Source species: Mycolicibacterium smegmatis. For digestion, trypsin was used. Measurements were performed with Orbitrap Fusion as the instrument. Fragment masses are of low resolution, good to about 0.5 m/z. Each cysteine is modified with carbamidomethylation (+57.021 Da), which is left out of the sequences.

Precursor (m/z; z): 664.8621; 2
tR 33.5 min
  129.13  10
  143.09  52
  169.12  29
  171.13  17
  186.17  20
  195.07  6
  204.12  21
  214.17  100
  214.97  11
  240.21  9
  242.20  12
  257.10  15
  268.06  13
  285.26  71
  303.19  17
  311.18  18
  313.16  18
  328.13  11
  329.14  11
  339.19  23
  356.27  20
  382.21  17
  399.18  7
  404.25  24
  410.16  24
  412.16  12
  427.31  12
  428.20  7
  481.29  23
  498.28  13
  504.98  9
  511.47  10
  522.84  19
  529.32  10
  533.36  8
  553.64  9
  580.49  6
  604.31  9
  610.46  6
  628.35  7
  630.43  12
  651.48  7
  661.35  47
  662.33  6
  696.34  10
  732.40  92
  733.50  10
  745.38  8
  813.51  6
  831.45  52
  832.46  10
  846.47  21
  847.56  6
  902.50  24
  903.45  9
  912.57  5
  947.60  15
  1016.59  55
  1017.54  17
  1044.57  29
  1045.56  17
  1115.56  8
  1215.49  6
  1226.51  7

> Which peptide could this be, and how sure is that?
{"AAAVNAVAGAETVGK": "almost certain"}

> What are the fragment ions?
129.13 is y(1)-H2O | 143.09 is b(2) | 186.17 is a(3) or y(2)-H2O | 204.12 is y(2) | 214.17 is b(3) | 285.26 is y(3)-H2O or a(4) | 303.19 is y(3) | 313.16 is b(4) | 399.18 is a(5) | 404.25 is y(4) | 410.16 is b(5)-NH3 | 427.31 is b(5) | 481.29 is b(6)-NH3 | 498.28 is b(6) | 533.36 is y(5) | 604.31 is y(6) | 651.48 is b(8)-NH3 | 661.35 is y(7) | 662.33 is y(7) M+1 | 732.40 is y(8) | 733.50 is y(8) M+1 | 813.51 is y(9)-H2O | 831.45 is y(9) | 832.46 is y(9) M+1 | 902.50 is y(10) | 903.45 is y(10) M+1 | 1016.59 is y(11) | 1017.54 is y(11) M+1 | 1115.56 is y(12)